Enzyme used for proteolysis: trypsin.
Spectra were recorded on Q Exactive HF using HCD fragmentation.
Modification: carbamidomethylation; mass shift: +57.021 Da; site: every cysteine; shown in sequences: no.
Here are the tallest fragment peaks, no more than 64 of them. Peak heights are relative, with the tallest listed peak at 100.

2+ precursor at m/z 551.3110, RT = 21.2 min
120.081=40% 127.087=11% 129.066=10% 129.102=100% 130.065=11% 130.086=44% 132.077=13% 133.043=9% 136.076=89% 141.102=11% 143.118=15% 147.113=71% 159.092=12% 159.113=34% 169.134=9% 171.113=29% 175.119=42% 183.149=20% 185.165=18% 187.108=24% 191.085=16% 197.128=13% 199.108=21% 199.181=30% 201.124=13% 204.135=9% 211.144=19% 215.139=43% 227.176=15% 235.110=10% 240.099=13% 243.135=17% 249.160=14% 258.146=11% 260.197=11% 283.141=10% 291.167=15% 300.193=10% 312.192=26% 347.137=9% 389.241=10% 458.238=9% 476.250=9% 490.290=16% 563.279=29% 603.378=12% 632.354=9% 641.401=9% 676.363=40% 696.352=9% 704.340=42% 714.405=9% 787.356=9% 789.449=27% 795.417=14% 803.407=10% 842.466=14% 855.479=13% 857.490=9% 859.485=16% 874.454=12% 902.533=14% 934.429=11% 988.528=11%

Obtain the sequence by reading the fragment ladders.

The precursor has m/z 551.3110 and charge 2+, which gives a neutral mass of 1100.607 Da.

y fragments, read from the C-terminus, starting with one water and one proton (19.018):
y1 147.113: +128.095 = K
y3 389.241: +242.128 = perhaps E + L/I, or K + N (order unknown)
y4 490.290: +101.049 = T
y5 603.378: +113.088 = L/I
y7 859.485: +256.107 = a gap consistent with Q + Q
y8 988.528: +129.043 = E
Gap between the last y ion and the whole peptide (MH+): 113.09 = L/I

These steps get as far as LE<256.107>LT<242.128>K, leaving the gaps open. L stands for leucine or isoleucine, which have the same mass.

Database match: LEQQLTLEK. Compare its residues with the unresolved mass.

QQ accounts for the 256.107 gap (calc. 256.117).
LE accounts for the 242.128 gap (calc. 242.127).
The whole peptide comes to 1100.608 Da, against 1100.607 measured.

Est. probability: 0.99
Fragment ions: y1-H2O at 129.10; y1 at 147.11; y1-NH3 at 130.09; a2 at 215.14; b2 at 243.14; y4 at 490.29; y7 at 859.49; y7-NH3 at 842.47; y5 at 603.38; y8 at 988.53; y2-H2O at 258.15; y3 at 389.24; b6-NH3 at 696.35; y6-NH3 at 714.41